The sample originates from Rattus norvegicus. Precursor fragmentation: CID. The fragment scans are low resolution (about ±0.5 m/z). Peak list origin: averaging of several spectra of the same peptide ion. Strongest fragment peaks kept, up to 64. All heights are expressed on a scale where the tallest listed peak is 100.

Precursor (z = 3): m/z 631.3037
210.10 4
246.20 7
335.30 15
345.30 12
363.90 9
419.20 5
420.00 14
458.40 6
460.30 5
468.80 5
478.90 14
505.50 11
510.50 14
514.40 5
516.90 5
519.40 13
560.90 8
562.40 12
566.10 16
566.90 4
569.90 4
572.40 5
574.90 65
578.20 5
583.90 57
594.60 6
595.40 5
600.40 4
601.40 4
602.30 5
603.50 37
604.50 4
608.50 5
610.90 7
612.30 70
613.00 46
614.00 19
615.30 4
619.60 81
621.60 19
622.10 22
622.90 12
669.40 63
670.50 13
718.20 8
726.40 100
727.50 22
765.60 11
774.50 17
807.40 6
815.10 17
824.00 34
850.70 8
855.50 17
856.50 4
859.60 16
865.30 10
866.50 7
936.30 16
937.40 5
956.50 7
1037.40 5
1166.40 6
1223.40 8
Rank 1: AADKDNCFATEGPNLVAR, 99%
PTMs: none
Molecular formula: C79H126N24O28S
Calculated monoisotopic mass: 1890.8894 Da
Stretches of unproven order: A1-N6
Labelled peaks:
m/z 246.20: y2 +AR
m/z 345.30: y3 +V
m/z 458.40: y4 +L
m/z 572.40: y5 +N
m/z 669.40: y6 +P
m/z 335.30: y6++
m/z 726.40: y7 +G
m/z 363.90: y7++
m/z 855.50: y8 +E
m/z 956.50: y9 +T
m/z 478.90: y9++
m/z 514.40: y10++ +A
m/z 615.30: b6
m/z 718.20: b7 +C
m/z 865.30: b8 +F
m/z 936.30: b9 +A
m/z 468.80: b9++
m/z 1037.40: b10 +T
m/z 519.40: b10++
m/z 1166.40: b11 +E
m/z 583.90: b11++
m/z 1223.40: b12 +G
m/z 612.30: b12++
m/z 774.50: b15++ +PNL
m/z 824.00: b16++ +V
m/z 859.60: b17++ +A
m/z 505.50: y10-H2O++
m/z 510.50: b10-H2O++
m/z 574.90: b11-H2O++
m/z 603.50: b12-H2O++
m/z 765.60: b15-H2O++
m/z 815.10: b16-H2O++
m/z 670.50: y6 13C
m/z 727.50: y7 13C
m/z 856.50: y8 13C
m/z 937.40: b9 13C